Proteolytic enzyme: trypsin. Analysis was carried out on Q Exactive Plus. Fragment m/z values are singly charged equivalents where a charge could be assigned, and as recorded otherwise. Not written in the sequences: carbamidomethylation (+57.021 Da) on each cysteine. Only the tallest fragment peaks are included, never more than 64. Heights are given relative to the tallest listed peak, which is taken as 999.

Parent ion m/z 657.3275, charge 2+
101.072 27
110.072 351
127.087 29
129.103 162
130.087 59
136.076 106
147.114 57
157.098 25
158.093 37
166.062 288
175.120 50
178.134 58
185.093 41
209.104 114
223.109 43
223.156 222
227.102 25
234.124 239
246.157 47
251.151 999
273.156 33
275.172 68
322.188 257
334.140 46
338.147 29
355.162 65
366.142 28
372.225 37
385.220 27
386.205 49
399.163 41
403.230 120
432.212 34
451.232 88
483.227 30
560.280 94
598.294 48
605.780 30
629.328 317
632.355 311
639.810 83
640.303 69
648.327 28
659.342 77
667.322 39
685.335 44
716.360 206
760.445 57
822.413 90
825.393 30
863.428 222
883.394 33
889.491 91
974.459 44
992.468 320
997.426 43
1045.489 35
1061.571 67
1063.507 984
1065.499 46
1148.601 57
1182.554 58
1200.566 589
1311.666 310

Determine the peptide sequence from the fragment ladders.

Neutral mass 1312.640 Da (precursor m/z 657.3275, 2+).

Starting from water plus a proton (19.018), the y series reads from the C-terminus:
y1 147.114: +128.096 = K
y 275.172: +128.058 = a gap that fits Q, or A + G (order open)
y 403.230: +128.058 = Q
y 629.328: +226.098 = a gap that fits E + P (order open)
y 716.360: +87.032 = S
y 863.428: +147.068 = F
y 992.468: +129.040 = E
y 1063.507: +71.039 = A
y 1200.566: +137.059 = H
MH+ minus the last y ion: 113.08 = L/I

b fragments, read from the N-terminus, starting with one proton (1.007):
b2 251.151: +250.144 = a gap that fits H + L/I (order open)
b3 322.188: +71.037 = A
b4 451.232: +129.044 = E
b5 598.294: +147.062 = F
b6 685.335: +87.041 = S

What the steps support is LHAEFS{226.098}Q{128.058}K; they leave the rest open. Read L as L or I.

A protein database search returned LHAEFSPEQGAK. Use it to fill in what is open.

The gap of 226.098 is PE, calculated 226.095.
The gap of 128.058 is GA, calculated 128.059.
Whole peptide: calculated 1312.641 Da, measured 1312.640.

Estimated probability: 99%
Assignments: 101.072 = imm. Q | 110.072 = imm. H | 129.103 = y1-H2O | 130.087 = y1-NH3 | 147.114 = y1 | 157.098 = int SP-CO | 185.093 = int SP | 209.104 = int HA | 223.156 = a2 | 227.102 = int PE | 251.151 = b2 | 275.172 = y3 | 322.188 = b3 | 338.147 = int HAE | 355.162 = int PEQ | 385.220 = y4-H2O | 386.205 = y4-NH3 | 403.230 = y4 | 432.212 = y8++ | 451.232 = b4 | 598.294 = b5 | 629.328 = y6 | 648.327 = precursor-H2O++ | 667.322 = b6-H2O | 685.335 = b6 | 716.360 = y7 | 863.428 = y8 | 974.459 = y9-H2O | 992.468 = y9 | 1045.489 = y10-H2O | 1063.507 = y10 | 1182.554 = y11-H2O | 1200.566 = y11